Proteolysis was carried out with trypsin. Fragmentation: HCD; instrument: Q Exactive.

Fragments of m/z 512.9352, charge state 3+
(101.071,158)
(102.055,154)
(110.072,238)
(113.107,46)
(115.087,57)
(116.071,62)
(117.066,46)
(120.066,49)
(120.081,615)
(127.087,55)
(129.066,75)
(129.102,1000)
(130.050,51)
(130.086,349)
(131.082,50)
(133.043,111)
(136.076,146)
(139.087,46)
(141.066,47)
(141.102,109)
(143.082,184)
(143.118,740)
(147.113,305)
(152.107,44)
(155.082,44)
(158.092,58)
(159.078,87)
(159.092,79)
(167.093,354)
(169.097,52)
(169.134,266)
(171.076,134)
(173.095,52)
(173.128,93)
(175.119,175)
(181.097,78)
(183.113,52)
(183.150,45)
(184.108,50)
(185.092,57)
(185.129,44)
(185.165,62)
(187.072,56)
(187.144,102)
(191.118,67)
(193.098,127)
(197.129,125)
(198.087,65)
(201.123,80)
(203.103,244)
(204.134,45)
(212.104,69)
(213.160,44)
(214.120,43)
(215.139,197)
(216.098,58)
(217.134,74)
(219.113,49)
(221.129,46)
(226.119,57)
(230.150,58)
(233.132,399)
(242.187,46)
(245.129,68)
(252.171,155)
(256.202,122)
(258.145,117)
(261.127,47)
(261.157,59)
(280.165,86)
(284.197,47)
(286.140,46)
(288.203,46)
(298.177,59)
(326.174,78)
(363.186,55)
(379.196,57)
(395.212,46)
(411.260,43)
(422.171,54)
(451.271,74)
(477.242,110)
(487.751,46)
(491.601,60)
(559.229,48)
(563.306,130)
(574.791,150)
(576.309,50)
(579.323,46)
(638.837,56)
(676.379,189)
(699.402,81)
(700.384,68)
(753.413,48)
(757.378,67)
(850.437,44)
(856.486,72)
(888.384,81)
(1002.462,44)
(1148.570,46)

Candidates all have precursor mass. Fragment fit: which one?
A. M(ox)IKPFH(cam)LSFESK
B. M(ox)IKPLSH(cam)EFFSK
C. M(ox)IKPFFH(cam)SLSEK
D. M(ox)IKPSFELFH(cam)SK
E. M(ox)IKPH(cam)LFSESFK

M(ox)IKPFFH(cam)SLSEK, option C. b and y ions that find a matching peak: 6 for A, 5 for B, 10 for C, 5 for D and 5 for E.

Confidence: 0.90
Fragment assignments:
| m/z | ion |
|---|---|
| 147.113 | y1 |
| 363.186 | y3 |
| 563.306 | y5 |
| 757.378 | y6 |
| 379.196 | y6++ |
| 1148.570 | y9 |
| 574.791 | y9++ |
| 638.837 | y10++ |
| 261.127 | b2 |
| 487.751 | b7++ |
| 129.102 | y1-H2O |
| 130.086 | y1-NH3 |
| 258.145 | y2-H2O |
| 173.095 | y3-H2O++ |
| 197.129 | b2-CH4SO |
| 233.132 | a2 |
| 491.601 | precursor-CH4SO+++ |
| 102.055 | Imm-E |
| 110.072 | Imm-H |
| 120.081 | Imm-F |